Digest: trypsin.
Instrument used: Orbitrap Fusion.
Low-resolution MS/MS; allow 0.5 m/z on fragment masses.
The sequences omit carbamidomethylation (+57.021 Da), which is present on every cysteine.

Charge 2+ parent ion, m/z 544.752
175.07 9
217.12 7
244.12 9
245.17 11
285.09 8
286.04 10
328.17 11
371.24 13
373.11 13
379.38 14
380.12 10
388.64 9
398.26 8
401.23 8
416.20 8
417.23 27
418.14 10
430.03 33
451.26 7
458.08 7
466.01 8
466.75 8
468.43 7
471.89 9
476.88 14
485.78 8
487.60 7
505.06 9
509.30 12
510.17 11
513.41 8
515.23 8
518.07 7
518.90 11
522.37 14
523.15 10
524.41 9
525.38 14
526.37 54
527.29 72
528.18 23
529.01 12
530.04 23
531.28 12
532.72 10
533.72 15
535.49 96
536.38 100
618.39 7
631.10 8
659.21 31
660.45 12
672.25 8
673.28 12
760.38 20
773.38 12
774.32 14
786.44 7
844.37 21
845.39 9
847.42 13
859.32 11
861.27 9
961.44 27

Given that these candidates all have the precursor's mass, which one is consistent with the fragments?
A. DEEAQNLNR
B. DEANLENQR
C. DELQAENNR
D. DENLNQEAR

Candidate B: DEANLENQR.

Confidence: 99%
Fragment annotation: 535.49 -> parent-H2O²⁺, 430.03 -> b_4, 659.21 -> y_5, 417.23 -> y_3, 844.37 -> y_7, 773.38 -> y_6, 245.17 -> b_2, 418.14 -> y_3 iso1, 286.04 -> y_2-NH3, 175.07 -> y_1, 845.39 -> y_7 iso1, 672.25 -> b_6, 285.09 -> y_2-H2O, 786.44 -> b_7, 217.12 -> a_2